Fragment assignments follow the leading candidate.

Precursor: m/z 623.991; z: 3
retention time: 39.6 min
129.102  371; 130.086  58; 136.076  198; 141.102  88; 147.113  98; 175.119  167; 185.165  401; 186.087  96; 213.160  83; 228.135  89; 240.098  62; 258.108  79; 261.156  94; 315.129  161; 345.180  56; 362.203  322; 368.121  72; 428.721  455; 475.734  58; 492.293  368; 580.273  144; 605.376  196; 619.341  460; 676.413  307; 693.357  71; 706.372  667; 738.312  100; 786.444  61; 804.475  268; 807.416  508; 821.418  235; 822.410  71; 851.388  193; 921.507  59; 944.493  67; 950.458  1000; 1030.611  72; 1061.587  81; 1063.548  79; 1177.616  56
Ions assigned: 147.113: y1, 261.156: y2, 362.203: y3, 619.341: y6, 706.372: y7, 807.416: y8, 1177.616: y12, 213.160: b2, 580.273: b5, 693.357: b6, 821.418: b8, 950.458: b9, 475.734: b9++, 1063.548: b10, 129.102: y1-H2O, 130.086: y1-NH3, 345.180: y3-NH3, 185.165: a2, 240.098: internal GAE-H2O, 258.108: internal GAE, 368.121: internal DDH
Match: VLDDHLGAEITSGSITNK
Confidence: 99%
Formula: C79H132N22O30; Explained intensity: 62%; Bond coverage: 11 of 17; From protein: RQC trigger complex helicase SLH1 (SLH1, P53327); Protein positions: 1545-1562; Observed mass: 1868.951 Da; Residues whose order the peaks leave open: V1-L2, D3-H5, G7-A8, G13-I15
Probable co-eluting peptide: ANEQQAIGFLR, 2+, precursor 623.83. Ions: 175.119: y1, 186.087: b2, 315.129: b3, 492.293: y4, 605.376: y5, 676.413: y6, 804.475: y7

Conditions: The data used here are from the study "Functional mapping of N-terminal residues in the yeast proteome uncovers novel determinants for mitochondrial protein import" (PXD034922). Organism: Saccharomyces cerevisiae. IgG affinity purification of protein A-tagged NAT subunits with ribosomes; overnight trypsin digestion; nanoLC C18 50 cm column, 98 min gradient; Q Exactive Plus, positive mode, Top20 data-dependent HCD. Enzyme: trypsin. Which fragmentation method? HCD.